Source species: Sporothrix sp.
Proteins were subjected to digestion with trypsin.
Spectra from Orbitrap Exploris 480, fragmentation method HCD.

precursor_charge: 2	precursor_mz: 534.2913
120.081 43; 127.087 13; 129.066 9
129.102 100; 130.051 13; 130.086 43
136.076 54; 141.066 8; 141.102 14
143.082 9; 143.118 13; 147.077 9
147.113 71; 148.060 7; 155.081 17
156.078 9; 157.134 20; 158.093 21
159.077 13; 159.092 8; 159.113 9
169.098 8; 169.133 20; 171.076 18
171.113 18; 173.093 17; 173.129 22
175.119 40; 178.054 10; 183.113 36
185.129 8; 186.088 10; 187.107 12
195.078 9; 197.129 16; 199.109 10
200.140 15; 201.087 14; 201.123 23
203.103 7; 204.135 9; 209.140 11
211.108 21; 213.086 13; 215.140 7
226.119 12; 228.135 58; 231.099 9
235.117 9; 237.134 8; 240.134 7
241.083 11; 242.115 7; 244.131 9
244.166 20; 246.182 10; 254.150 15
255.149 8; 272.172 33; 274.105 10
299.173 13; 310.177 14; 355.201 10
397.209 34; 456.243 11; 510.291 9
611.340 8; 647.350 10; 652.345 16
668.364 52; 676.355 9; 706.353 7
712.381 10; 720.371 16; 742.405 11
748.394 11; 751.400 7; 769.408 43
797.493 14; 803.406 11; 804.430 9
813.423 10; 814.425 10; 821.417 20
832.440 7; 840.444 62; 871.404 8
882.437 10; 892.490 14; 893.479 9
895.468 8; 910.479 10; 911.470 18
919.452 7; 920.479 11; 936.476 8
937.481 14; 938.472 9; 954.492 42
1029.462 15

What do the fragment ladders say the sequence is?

Taking the precursor at m/z 534.2913 with its charge of 2+, we get a neutral mass of 1066.568 Da.

y ladder, starting at 19.018 for water plus a proton, read from the C-terminus:
y1 147.113: +128.095 = K
y2 310.177: +163.064 = Y
y3 397.209: +87.032 = S
y4 510.291: +113.082 = L/I
y5 611.340: +101.049 = T
y6 668.364: +57.024 = G
y7 769.408: +101.044 = T
y8 840.444: +71.036 = A
y9 954.492: +114.048 = N
Between the last y ion and the whole peptide (MH+): 113.08 = L/I

With a proton (1.007) as the starting point, the b ladder from the N-terminus reads:
b2 228.135: +227.128 = a gap (could be A + R, or L/I + N, or Q + V, in either order)
b3 299.173: +71.038 = A

Peptide matched to the spectrum: INATGTLSYK, computed mass 1066.566 Da. Caveat: nothing in these steps tells L from I.

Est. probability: 99%
Marked peaks:
m/z 147.113: y1
m/z 310.177: y2
m/z 397.209: y3
m/z 510.291: y4
m/z 611.340: y5
m/z 668.364: y6
m/z 769.408: y7
m/z 840.444: y8
m/z 954.492: y9
m/z 228.135: b2
m/z 299.173: b3
m/z 129.102: y1-H2O
m/z 130.086: y1-NH3
m/z 751.400: y7-H2O
m/z 936.476: y9-H2O
m/z 211.108: b2-NH3
m/z 200.140: a2
m/z 136.076: Imm-Y